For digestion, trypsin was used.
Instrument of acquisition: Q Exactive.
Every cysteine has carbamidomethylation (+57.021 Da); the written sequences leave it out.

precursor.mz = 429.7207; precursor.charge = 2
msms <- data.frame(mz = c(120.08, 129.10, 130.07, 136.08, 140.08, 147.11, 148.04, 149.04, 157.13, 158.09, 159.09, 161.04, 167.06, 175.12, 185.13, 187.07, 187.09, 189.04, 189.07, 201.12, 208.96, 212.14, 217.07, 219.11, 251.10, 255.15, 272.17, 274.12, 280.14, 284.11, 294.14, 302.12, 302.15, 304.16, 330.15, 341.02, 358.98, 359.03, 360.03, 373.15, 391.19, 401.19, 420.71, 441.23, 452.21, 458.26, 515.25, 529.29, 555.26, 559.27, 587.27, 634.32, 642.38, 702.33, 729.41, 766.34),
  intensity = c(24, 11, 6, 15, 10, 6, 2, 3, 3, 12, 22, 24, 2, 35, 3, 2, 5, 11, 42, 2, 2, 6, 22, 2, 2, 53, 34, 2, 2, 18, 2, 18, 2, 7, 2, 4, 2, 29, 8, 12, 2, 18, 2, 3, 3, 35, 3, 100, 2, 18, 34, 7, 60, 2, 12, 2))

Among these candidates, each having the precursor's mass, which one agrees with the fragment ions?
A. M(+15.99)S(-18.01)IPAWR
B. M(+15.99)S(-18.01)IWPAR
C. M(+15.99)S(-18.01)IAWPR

M(+15.99)S(-18.01)IAWPR, candidate C. The number of matched b and y ions is 5 for A, 5 for B and 9 for C.

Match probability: 0.90
Peak labels: y1 at 175.12, y2 at 272.17, y3 at 458.26, y4 at 529.29, y5 at 642.38, b2 at 217.07, b3 at 330.15, b4 at 401.19, b5 at 587.27, y1-NH3 at 158.09, y2-NH3 at 255.15, y3-NH3 at 441.23, a2 at 189.07, a3 at 302.15, a5 at 559.27, parent-H2O^2 at 420.71, internal IA-CO at 157.13, internal IA at 185.13, immonium W at 159.09